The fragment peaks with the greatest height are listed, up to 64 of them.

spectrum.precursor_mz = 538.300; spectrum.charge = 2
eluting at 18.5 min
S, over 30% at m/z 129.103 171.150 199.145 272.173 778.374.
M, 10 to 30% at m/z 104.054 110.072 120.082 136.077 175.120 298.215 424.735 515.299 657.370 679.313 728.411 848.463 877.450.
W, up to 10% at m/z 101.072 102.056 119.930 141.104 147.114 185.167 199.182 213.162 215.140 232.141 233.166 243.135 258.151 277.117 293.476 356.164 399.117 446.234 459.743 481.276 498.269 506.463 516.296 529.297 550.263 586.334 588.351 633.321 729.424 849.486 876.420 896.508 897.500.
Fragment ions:
mz,ion
272.173,y2
171.150,a2
199.145,b2
778.374,y6
877.450,y7
175.120,y1
679.313,y5
298.215,b3
136.077,Y immonium
550.263,y4
529.297,precursor-H2O^2
102.056,E immonium
Putative IDs:
1. VVVVEYDPR (confidence 90%)
Calculated mass: 1074.5710 Da | Backbone bonds with an ion: 6 of 8 | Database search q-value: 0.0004 | Neutral mass: 1074.585 Da | Order not shown by the fragments: Y6-D7

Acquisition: Species sampled: Acididesulfobacillus acetoxydans. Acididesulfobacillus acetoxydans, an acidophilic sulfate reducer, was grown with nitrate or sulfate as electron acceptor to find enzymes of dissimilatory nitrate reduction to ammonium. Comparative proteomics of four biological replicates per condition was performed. Recorded for this sample: strain: DSM 29876; material: cells; medium: anoxic basal medium with glycerol and yeast extract; time: mid-exponential phase; treatment: nitrate as electron acceptor (20 mM nitrate). For digestion, trypsin was used. Precursors were fragmented using HCD; instrument: Orbitrap Exploris 480.